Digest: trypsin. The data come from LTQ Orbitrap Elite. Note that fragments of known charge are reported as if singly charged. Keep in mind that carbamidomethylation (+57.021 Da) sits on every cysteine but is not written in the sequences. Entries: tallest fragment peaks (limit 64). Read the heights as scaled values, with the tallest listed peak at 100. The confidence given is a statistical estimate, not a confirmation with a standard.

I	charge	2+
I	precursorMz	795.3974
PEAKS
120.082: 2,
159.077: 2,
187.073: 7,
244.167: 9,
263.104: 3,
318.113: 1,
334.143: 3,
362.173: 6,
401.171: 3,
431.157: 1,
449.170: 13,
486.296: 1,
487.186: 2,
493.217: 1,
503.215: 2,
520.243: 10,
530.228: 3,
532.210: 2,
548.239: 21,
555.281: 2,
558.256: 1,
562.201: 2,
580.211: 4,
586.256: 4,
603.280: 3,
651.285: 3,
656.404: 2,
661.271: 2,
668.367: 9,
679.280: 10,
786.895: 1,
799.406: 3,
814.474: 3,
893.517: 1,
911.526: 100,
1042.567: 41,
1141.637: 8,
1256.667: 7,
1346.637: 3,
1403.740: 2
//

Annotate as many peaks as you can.
y2 244.167
y4 486.296
y6 656.404
y8 814.474
y9 911.526
y10 1042.567
y11 1141.637
y12 1256.667
y13 1403.740
b2 187.073
b3 334.143
b4 449.170
b5 548.239
b6 679.280
b13 1346.637
y9-H2O 893.517
b4-H2O 431.157
b5-H2O 530.228
b6-H2O 661.271
a2 159.077
a5 520.243
a6 651.285
precursor-NH3 2+ 786.895
int(FN[+0.9840]) 263.104
int(FN[+0.9840]V) 362.173
int(FN[+0.9840]VM) 493.217
int(PGTGLE) 555.281
F immonium 120.082

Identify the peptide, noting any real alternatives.
  GEFN[+0.9840]VMPGTGLEIPK, probability 0.99

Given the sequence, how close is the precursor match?
The computed m/z is 795.3976; the error is therefore -0.3 ppm.

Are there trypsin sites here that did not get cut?
Count: 0.

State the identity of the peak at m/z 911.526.
The ion y9 accounts for m/z 911.526: the last 9 residues (PGTGLEIPK), charge 1+.

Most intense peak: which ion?
The peak at m/z 911.526 is assigned to y9, which represents the last 9 residues (PGTGLEIPK), charge 1+.